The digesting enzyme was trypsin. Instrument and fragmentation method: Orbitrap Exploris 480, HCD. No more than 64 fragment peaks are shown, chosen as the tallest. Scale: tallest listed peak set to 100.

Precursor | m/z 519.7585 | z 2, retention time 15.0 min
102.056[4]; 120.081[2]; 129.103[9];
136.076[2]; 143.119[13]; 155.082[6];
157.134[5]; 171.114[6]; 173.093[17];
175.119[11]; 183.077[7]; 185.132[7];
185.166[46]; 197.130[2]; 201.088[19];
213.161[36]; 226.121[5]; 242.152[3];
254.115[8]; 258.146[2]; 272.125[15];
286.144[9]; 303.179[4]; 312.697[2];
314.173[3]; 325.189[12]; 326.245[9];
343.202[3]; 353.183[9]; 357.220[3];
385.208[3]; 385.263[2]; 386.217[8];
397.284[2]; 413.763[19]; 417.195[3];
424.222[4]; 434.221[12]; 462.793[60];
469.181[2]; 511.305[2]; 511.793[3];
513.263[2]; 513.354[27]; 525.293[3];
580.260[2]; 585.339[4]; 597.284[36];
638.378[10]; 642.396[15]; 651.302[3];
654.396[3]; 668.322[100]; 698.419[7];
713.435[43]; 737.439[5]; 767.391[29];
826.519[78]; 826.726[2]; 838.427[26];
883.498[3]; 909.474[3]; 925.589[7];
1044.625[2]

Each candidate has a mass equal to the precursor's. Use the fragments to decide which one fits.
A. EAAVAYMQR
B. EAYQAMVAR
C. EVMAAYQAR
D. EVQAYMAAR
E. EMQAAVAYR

Answer: A

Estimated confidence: 0.99
Peaks accounted for:
| m/z | ion |
|---|---|
| 102.056 | a1 |
| 136.076 | imm. Y |
| 173.093 | a2 |
| 175.119 | y1 |
| 183.077 | b2-H2O |
| 201.088 | b2 |
| 242.152 | internal AAV |
| 254.115 | b3-H2O |
| 272.125 | b3 |
| 303.179 | y2 |
| 353.183 | b4-H2O |
| 417.195 | y3-NH3 |
| 424.222 | b5-H2O |
| 434.221 | y3 |
| 580.260 | y4-NH3 |
| 597.284 | y4 |
| 668.322 | y5 |
| 767.391 | y6 |
| 838.427 | y7 |
| 909.474 | y8 |